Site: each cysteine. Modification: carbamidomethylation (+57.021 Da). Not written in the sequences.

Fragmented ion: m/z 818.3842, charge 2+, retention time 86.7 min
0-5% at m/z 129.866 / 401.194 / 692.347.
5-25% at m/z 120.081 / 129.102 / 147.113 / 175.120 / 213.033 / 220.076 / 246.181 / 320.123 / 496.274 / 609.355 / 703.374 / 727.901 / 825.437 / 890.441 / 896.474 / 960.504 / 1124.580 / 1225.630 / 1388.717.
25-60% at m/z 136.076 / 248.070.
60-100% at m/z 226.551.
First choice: SCYTDLASELSYVK
Confidence: 99%
PTMs: only the fixed ones | Theoretical neutral mass: 1634.7498 Da | Mass error: +2.5 ppm | Intensity explained: 47% | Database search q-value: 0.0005 | Cleavage: one end was not made by the enzyme | Order not shown by the fragments: S1-C2, D5-L6, S8-E9, S11-Y12
Matched peaks: y1-H2O = 129.102; Y immonium = 136.076; y1 = 147.113; a2 = 220.076; y2 = 246.181; b2 = 248.070; y4 = 496.274; y5 = 609.355; y7 = 825.437; y8 = 896.474; y10 = 1124.580; y11 = 1225.630

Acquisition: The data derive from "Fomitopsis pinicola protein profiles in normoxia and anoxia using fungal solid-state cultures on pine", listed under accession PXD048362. The analysed material came from Fomitopsis pinicola. Protein digestion was performed with trypsin. Acquired on Orbitrap Exploris 480.